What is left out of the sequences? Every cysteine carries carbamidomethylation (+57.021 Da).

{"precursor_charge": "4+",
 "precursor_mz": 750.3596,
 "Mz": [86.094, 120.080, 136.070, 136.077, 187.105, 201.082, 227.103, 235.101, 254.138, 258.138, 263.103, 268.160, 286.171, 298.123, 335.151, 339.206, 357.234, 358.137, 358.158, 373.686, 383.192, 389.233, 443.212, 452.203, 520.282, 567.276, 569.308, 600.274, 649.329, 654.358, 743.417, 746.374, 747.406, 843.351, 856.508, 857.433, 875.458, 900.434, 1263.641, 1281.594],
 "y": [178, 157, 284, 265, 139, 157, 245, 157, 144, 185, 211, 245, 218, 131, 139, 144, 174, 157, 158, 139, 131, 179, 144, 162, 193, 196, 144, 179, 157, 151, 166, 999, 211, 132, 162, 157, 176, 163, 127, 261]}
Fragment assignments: y3 +LEK (389.233); y4 +M (520.282); y5 +E (649.329); y6 +P (746.374); y6++ (373.686); b2 +VS (187.105); b3 +V (286.171); y2-H2O (258.138); b3-H2O (268.160); int PEM (358.137); imm. L/I (86.094); imm. F (120.080); imm. Y (136.077)
Peptide call: VSVVANTPSGPVEAFDFDEYQPEMLEK
Estimated confidence: 60%

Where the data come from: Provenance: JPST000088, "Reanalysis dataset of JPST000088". Biological source: Homo sapiens. Digestion was done with trypsin. Data acquired on TripleTOF 5600.